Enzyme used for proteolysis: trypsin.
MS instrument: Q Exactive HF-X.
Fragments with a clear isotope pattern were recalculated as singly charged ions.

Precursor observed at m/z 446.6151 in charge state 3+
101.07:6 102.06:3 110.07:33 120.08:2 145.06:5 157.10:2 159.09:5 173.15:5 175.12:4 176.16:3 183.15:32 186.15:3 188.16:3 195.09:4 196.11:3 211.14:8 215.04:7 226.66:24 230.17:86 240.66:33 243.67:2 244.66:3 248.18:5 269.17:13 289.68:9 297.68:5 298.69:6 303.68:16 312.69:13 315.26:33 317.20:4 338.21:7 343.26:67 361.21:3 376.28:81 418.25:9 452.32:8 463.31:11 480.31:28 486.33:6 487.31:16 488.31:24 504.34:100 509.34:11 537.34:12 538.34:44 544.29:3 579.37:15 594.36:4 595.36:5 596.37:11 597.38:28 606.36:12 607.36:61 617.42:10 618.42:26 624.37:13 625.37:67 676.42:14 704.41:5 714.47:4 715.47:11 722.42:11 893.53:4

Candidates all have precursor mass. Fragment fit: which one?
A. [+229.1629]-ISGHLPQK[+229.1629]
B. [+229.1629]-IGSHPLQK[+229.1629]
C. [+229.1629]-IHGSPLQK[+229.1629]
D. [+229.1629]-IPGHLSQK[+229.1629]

Choice C, [+229.1629]-IHGSPLQK[+229.1629].

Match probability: 0.99
Assignments: y1 at 376.28, y2 at 504.34, y3 at 617.42, y4 at 714.47, b1 at 343.26, b2 at 480.31, b2(2+) at 240.66, b3 at 537.34, b3(2+) at 269.17, b4 at 624.37, b4(2+) at 312.69, b5(2+) at 361.21, y2-H2O at 486.33, y2-NH3 at 487.31, b4-H2O at 606.36, b4-H2O(2+) at 303.68, a1 at 315.26, a2 at 452.32, a3 at 509.34, a4 at 596.37, int(GS) at 145.06, int(PL-CO) at 183.15, int(HG) at 195.09, int(PL) at 211.14, Imm-Q at 101.07, Imm-H at 110.07, tag ion at 230.17